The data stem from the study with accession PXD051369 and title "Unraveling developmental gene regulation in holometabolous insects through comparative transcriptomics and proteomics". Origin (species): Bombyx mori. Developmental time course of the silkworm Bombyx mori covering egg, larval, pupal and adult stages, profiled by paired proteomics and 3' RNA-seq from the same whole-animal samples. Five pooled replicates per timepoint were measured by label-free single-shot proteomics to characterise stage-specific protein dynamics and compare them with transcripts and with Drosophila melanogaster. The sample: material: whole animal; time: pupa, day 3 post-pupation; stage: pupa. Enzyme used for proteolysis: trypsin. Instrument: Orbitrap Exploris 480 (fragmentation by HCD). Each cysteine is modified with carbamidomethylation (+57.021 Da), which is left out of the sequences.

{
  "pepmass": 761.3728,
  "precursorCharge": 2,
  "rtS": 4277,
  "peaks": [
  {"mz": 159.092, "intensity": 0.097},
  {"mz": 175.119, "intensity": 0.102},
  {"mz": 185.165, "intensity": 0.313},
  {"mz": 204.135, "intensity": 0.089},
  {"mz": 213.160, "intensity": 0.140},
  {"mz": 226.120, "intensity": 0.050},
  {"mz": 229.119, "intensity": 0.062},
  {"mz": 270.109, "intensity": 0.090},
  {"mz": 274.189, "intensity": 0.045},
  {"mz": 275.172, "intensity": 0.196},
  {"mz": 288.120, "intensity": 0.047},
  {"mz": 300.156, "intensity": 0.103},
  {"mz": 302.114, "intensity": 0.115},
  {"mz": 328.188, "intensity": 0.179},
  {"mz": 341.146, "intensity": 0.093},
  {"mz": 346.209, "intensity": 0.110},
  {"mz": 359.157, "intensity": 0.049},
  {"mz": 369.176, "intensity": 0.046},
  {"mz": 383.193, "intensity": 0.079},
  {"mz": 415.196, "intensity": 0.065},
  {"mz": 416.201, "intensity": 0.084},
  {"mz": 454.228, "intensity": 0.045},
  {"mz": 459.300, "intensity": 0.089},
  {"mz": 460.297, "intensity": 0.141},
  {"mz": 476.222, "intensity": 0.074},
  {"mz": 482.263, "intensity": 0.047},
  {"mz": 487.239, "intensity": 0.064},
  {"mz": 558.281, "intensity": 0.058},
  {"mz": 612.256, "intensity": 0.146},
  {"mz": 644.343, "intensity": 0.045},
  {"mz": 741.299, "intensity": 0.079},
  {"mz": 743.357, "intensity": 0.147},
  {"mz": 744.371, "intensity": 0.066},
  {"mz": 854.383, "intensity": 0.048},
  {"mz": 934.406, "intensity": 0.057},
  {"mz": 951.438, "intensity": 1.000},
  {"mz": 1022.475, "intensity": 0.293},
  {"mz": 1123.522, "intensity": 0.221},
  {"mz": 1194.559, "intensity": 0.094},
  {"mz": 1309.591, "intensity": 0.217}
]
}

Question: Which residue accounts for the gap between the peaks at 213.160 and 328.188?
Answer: The distance between the peaks is 115.028, which fits the residue mass of aspartate (D), 115.027.

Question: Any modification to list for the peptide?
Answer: No, there is none to report.

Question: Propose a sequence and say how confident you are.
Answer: VLDATAPLEGGYCR
Confidence in the match: 0.99

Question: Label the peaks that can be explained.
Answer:
951.438,y8+
185.165,a2+
1022.475,y9+
1123.522,y10+
1309.591,y12+
328.188,b3+
612.256,y5+
213.160,b2+
300.156,internal LDA
175.119,y1+
1194.559,y11+
270.109,internal DAT-H2O
741.299,y6+
476.222,y8++
229.119,internal LD
934.406,y8-NH3+
359.157,internal DATA
854.383,y7+
288.120,internal DAT
482.263,b5-H2O+
454.228,internal PLEGG

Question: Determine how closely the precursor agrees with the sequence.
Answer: With a calculated m/z of 761.3719, the error comes to +1.1 ppm.

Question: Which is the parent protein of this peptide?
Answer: Uncharacterized protein (A0A8R2AQ27), residues 247 to 260.

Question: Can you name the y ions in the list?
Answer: y1, y5, y6, y7, y8, y9, y10, y11 and y12.